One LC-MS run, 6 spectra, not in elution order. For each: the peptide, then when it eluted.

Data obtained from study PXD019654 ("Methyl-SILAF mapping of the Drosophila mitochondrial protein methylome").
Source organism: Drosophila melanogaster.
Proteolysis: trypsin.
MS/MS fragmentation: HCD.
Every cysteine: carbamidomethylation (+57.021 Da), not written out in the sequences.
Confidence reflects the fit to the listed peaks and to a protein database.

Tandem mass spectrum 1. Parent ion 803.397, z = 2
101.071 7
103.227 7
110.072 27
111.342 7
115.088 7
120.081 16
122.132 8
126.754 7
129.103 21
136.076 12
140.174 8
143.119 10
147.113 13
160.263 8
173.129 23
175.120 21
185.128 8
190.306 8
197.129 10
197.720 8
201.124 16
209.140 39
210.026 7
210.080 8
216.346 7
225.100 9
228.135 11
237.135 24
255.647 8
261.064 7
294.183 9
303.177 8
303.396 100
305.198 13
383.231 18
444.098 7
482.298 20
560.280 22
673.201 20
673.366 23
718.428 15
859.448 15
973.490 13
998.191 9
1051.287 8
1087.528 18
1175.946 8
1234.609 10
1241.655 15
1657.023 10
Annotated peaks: 101.071: Imm-Q | 120.081: Imm-F | 173.129: a2 | 175.120: y1 | 201.124: b2 | 303.177: y2 | 560.280: y4 | 673.366: y5 | 859.448: y6 | 973.490: y7 | 1087.528: y8 | 1234.609: y9
Rank 1: ISNGFNNWLEQQR (99%)
tR = 110.0 min

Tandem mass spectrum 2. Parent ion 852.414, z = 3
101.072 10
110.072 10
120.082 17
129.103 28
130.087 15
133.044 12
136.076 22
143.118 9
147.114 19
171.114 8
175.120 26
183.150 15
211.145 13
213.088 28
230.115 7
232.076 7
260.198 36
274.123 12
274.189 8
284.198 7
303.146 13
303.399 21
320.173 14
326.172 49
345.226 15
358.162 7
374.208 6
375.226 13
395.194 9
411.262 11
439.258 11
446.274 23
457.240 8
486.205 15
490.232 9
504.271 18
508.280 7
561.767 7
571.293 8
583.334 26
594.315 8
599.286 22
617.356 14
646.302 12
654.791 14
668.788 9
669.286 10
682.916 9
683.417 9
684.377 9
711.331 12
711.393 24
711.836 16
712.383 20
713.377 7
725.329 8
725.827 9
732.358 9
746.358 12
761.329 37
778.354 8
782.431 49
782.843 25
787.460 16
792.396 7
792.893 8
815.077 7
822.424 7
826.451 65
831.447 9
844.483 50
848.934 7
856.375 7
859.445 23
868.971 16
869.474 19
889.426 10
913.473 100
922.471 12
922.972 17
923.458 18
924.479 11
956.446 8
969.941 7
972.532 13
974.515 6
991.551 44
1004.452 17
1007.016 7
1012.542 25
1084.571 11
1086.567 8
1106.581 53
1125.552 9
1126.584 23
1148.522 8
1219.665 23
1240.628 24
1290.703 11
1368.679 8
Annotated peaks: 120.082: Imm-F | 129.103: y1-H2O | 130.087: y1-NH3 | 133.044: Imm-C(cam) | 136.076: Imm-Y | 147.114: y1 | 260.198: y2 | 284.198: int. GLI | 303.146: b2-NH3 | 320.173: b2 | 358.162: int. IED | 375.226: y3 | 504.271: y4 | 617.356: y5 | 646.302: b4 | 668.788: b10²⁺ | 669.286: b10²⁺ iso1 | 725.329: b11²⁺ | 725.827: b11²⁺ iso1 | 761.329: b5 | 782.843: b12²⁺ | 787.460: y7 | 844.483: y8 | 856.375: b13²⁺ | 889.426: b6 | 969.941: b16²⁺ | 991.551: y9 | 1004.452: b7 | 1106.581: y10 | 1148.522: b19²⁺ | 1219.665: y11 | 1290.703: y12
Rank 1: YRYYDKDTCALDFGGLIEDLK (99%)
tR = 134.6 min

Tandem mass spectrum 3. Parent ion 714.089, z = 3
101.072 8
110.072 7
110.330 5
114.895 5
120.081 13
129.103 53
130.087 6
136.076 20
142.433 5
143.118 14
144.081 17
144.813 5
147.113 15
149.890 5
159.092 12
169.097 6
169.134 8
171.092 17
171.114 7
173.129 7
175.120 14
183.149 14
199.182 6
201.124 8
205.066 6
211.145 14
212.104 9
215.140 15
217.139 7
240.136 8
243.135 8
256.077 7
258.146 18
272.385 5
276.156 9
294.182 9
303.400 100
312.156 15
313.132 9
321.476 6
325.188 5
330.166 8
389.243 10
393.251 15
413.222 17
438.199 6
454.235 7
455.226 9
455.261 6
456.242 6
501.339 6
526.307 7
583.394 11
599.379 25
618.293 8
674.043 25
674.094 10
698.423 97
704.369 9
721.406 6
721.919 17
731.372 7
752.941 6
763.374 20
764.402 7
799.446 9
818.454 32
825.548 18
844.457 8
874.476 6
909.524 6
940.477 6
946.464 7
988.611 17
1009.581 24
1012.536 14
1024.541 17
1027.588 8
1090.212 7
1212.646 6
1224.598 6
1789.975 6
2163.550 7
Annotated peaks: 129.103: y1-H2O | 130.087: y1-NH3 | 136.076: Imm-Y | 147.113: y1 | 258.146: y2-H2O | 276.156: y2 | 312.156: int. VDP | 389.243: y3 | 455.226: int. PNDK | 455.261: b8²⁺ | 583.394: b5 | 599.379: y5 | 618.293: int. PNDKY | 698.423: b6 | 721.919: y12²⁺ | 731.372: int. PNDKYL | 825.548: y7 | 909.524: b8 | 988.611: y8 | 1024.541: b9
Rank 1: LRTLVDPNDKYLLPLIEK (99%)
tR = 124.7 min

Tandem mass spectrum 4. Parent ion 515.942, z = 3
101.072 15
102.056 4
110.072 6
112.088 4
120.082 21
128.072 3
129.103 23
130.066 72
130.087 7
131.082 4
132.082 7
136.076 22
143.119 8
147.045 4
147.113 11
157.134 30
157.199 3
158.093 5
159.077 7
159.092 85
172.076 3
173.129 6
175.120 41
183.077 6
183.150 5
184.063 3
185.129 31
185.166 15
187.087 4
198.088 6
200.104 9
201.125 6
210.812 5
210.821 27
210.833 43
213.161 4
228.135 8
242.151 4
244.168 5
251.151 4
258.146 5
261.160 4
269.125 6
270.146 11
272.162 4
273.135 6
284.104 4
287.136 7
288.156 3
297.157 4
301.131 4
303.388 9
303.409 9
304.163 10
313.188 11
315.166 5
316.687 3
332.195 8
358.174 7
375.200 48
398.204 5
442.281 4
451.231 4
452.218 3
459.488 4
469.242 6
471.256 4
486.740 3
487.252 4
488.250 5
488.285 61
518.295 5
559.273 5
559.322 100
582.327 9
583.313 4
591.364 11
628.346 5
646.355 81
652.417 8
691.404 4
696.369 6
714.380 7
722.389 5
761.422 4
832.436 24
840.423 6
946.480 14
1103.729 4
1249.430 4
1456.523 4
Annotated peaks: 101.072: Imm-Q | 102.056: Imm-E | 112.088: Imm-R-NH3 | 131.082: int. SA-CO | 157.134: a2 | 158.093: y1-NH3 | 159.077: int. SA | 159.092: Imm-W | 173.129: int. SI-CO | 175.120: y1 | 185.129: b2 | 200.104: int. AQ | 201.125: int. SI | 228.135: int. IN | 270.146: int. SSI-H2O | 272.162: int. SAL | 273.135: int. NW-CO | 287.136: y2-NH3 | 288.156: int. SSI | 301.131: int. NW | 304.163: y2 | 313.188: b3 | 315.166: y6-NH3²⁺ | 358.174: y3-NH3 | 375.200: y3 | 469.242: b5-H2O | 471.256: y4-NH3 | 487.252: b5 | 488.285: y4 | 559.322: y5 | 582.327: b6-H2O | 583.313: b6-NH3 | 628.346: y6-H2O | 646.355: y6 | 696.369: b7-H2O | 714.380: b7 | 832.436: y7 | 946.480: y8
Rank 1: IAQSSINWSALAER (99%)
tR = 108.7 min

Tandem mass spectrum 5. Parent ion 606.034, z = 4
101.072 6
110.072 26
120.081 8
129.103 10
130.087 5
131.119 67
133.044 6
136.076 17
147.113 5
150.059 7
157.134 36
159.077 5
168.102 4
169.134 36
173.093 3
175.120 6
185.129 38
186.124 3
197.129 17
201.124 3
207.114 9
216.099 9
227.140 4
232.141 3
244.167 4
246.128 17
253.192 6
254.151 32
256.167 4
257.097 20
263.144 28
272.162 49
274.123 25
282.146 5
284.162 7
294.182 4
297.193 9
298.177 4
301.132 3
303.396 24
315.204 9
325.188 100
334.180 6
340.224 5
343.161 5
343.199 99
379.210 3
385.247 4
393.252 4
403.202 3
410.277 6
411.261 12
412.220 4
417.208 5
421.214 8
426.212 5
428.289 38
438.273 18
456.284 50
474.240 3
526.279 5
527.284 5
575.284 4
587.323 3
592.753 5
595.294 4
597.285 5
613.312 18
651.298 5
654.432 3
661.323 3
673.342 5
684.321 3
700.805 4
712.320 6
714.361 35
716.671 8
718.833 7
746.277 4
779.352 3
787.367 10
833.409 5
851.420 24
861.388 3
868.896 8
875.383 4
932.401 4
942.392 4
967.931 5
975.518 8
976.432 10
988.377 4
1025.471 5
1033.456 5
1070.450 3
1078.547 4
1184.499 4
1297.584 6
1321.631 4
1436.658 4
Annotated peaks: 101.072: Imm-Q | 110.072: Imm-H | 120.081: Imm-F | 133.044: Imm-C(cam) | 136.076: Imm-Y | 175.120: y1 | 232.141: y2 | 246.128: a2 | 274.123: b2 | 284.162: int. PVS | 379.210: y3 | 412.220: int. PVSQ | 417.208: y7-H2O²⁺ | 426.212: y7²⁺ | 474.240: y8-NH3²⁺ | 526.279: y4 | 575.284: int. PVSQY | 613.312: y5 | 651.298: y16³⁺ | 661.323: y11²⁺ | 684.321: y17³⁺ | 714.361: y6 | 716.671: y18³⁺ | 718.833: y12²⁺ | 787.367: y13²⁺ | 833.409: y7-H2O | 851.420: y7 | 868.896: y14²⁺ | 967.931: y16-NH3²⁺ | 1078.547: y9 | 1321.631: y11 | 1436.658: y12
Rank 1: LCPVSQYHDDQNLHTSFFGR (99%)
tR = 97.4 min

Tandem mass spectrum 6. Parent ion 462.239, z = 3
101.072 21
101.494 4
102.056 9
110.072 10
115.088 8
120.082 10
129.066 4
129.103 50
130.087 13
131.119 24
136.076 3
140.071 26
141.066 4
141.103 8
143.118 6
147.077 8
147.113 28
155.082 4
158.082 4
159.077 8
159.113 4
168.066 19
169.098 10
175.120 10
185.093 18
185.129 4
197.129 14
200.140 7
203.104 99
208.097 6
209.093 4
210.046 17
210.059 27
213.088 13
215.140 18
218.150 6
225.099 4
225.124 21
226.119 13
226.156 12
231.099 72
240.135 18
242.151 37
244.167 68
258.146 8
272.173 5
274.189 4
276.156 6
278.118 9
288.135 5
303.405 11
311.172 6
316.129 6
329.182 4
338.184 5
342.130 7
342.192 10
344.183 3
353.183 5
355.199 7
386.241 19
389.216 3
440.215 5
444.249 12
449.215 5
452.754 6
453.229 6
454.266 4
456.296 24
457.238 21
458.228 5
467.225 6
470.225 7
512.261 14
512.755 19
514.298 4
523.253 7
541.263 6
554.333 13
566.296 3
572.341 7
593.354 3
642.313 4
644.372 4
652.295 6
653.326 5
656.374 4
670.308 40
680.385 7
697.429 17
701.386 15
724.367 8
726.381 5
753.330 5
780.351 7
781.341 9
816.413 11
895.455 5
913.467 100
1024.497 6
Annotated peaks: 101.072: Imm-Q | 102.056: Imm-E | 129.103: y1-H2O | 130.087: y1-NH3 | 147.113: y1 | 200.140: int. KA | 203.104: a2 | 213.088: b2-H2O | 226.119: int. QP | 226.156: y2-H2O | 231.099: b2 | 240.135: int. EK-H2O | 242.151: int. IQ | 244.167: y2 | 258.146: int. EK | 311.172: int. EKA-H2O | 329.182: int. EKA | 342.130: int. PDE | 342.192: y6-H2O²⁺ | 344.183: b3 | 355.199: y3-H2O | 444.249: y4 | 457.238: y8²⁺ | 458.228: int. EKAE | 470.225: int. PDEK | 512.261: y9-H2O²⁺ | 512.755: y9-NH3²⁺ | 541.263: int. PDEKA | 554.333: y5-H2O | 572.341: y5 | 670.308: int. PDEKAE | 701.386: y6 | 816.413: y7 | 895.455: y8-H2O | 913.467: y8 | 1024.497: y9-NH3
Rank 1: TEIQPDEKAEPK (99%)
tR = 47.7 min